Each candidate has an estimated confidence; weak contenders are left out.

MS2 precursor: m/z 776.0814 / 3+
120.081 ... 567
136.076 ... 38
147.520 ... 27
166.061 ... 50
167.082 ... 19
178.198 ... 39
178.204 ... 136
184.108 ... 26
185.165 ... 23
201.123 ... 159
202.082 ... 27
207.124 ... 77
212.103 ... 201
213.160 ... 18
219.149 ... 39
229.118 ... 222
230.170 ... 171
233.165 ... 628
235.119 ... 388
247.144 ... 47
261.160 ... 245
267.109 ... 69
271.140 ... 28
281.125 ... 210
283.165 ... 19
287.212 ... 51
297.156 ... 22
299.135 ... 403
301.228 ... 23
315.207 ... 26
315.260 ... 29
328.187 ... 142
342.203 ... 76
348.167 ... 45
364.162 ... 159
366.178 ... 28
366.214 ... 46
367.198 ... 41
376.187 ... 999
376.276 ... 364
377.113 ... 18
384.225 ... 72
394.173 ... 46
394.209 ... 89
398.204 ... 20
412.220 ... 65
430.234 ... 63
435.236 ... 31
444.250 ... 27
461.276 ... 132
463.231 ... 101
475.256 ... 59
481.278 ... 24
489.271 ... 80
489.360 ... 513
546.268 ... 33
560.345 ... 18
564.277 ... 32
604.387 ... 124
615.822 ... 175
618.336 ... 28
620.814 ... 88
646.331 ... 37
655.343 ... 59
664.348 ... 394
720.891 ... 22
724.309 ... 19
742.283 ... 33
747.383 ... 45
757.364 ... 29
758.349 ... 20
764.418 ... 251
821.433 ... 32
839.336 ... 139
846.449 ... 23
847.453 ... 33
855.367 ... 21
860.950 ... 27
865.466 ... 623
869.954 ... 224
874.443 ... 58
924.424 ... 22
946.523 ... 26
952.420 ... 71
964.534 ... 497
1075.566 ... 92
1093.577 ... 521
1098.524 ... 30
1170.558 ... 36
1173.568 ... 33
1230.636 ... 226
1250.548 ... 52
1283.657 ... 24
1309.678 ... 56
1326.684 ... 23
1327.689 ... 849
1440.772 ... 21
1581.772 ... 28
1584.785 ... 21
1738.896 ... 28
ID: FIDLVPNSLPHEVTC(cam)DIK(tmt)
Probability correct: 99%
Modifications: carbamidomethylation on C15 and a TMT 6/10/11-plex tag on K18
Elemental formula: C102[13C]4H169N24[15N]O31S
Precursor mass error: -0.8 ppm
Share of listed intensity explained: 85%
Bonds covered: 15 of 17
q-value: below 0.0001
From protein: Cytochrome P450 2C50 (Cyp2c50, Q91X77)
Protein positions: 358-375
Organism: Mus musculus
Precursor neutral mass: 2325.222 Da
Peak identities:
376.187	b3
1327.689	y9
233.165	a2
865.466	y5
120.081	imm F
1093.577	y7
489.360	y2
964.534	y6
299.135	internal PNS
664.348	y9++
235.119	internal PH
376.276	y1
764.418	y4
261.160	b2
1230.636	y8
869.954	y13++
229.118	internal ID
281.125	internal PNS-H2O
212.103	internal PN
615.822	y8++
230.170	whole tag
201.123	internal SL
364.162	internal PHE
328.187	internal DLV
461.276	a4
604.387	y3
463.231	internal PHEV
1075.566	y7-H2O
489.271	b4
207.124	internal PH-CO
342.203	internal IDL
267.109	internal HE
412.220	internal PNSL
655.343	y9-H2O++
1309.678	y9-H2O
348.167	internal HEV-H2O
646.331	internal PNSLPH
847.453	y5-H2O
564.277	internal PHEVT
821.433	y12++
435.236	internal SLPH
366.178	internal HEV
1738.896	y13
860.950	y13-H2O++
202.082	internal NS
184.108	internal PN-CO
946.523	y6-H2O
185.165	internal LV-CO
720.891	y10++
1440.772	y10
398.204	internal VPNS
724.309	internal PHEVTC(cam)
377.113	internal TC(cam)D
213.160	internal LV

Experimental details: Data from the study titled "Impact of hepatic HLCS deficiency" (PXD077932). The sample was prepared from Mus musculus. Conditions of this sample: run type: fraction series; material: liver; genotype: Hlcs floxed; time: 24 h fasted; tmt mix: eGFP-injected control and iCre-injected Hlcs liver knockout; fraction: 3. The protease here was trypsin. Acquisition: HCD on Orbitrap Fusion Lumos.